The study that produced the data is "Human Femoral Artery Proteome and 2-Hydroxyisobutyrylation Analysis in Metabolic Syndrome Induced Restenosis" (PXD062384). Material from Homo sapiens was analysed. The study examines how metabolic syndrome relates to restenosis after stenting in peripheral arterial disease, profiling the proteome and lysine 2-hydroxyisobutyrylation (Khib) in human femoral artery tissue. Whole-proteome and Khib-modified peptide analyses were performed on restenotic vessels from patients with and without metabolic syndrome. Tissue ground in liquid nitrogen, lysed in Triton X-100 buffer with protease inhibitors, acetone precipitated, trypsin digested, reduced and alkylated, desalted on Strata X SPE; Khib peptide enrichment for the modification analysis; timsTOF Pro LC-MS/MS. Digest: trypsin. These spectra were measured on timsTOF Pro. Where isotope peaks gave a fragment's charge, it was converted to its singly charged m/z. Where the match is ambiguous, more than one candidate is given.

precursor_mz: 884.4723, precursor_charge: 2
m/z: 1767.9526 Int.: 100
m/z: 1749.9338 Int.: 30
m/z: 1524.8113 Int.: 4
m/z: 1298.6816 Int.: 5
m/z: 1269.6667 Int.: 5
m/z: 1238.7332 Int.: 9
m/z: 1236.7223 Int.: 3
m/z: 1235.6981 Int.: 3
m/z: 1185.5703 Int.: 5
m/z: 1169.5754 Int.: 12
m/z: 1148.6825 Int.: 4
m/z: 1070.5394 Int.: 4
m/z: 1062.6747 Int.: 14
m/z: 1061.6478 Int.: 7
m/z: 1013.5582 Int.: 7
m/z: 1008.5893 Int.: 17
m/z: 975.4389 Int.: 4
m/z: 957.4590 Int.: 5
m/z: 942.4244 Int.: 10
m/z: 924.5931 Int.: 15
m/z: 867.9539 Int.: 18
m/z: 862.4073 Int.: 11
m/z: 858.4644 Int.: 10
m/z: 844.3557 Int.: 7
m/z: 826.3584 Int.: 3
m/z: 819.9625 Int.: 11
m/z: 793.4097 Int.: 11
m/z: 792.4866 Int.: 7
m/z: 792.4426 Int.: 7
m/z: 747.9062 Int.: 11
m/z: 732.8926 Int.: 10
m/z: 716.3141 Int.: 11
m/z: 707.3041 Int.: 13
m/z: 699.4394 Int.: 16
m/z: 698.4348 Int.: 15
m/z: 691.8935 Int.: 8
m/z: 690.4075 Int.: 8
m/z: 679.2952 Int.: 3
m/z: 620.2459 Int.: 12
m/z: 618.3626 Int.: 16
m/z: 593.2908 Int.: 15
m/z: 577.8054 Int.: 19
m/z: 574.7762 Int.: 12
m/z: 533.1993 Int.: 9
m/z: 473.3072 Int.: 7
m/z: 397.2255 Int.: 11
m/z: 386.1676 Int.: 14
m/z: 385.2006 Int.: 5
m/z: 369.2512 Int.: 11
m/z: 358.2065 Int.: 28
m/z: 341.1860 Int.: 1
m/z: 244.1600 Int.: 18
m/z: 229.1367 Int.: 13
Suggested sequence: EGAQFSSHLINLLNPK (high)
Modified residues: none | Calculated mass: 1766.9315 Da | Precursor error: -0.8 ppm | Share of listed intensity explained: 38% | Bonds covered: 9 of 15 | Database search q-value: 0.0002 | Source protein: Phospholipase A-2-activating protein (PLAA, Q9Y263) | Organism: Homo sapiens | Measured neutral mass: 1766.930 Da
Interpreted peaks: y3-NH3 (341.1860); y3 (358.2065); b4 (386.1676); y11++ (618.3626); y12++ (691.8935); b7 (707.3041); y15++ (819.9625); b8-H2O (826.3584); b8 (844.3557); y8 (924.5931); b9 (957.4590); y9 (1061.6478); b10 (1070.5394); y10 (1148.6825); y11 (1235.6981); precursor (1767.9526)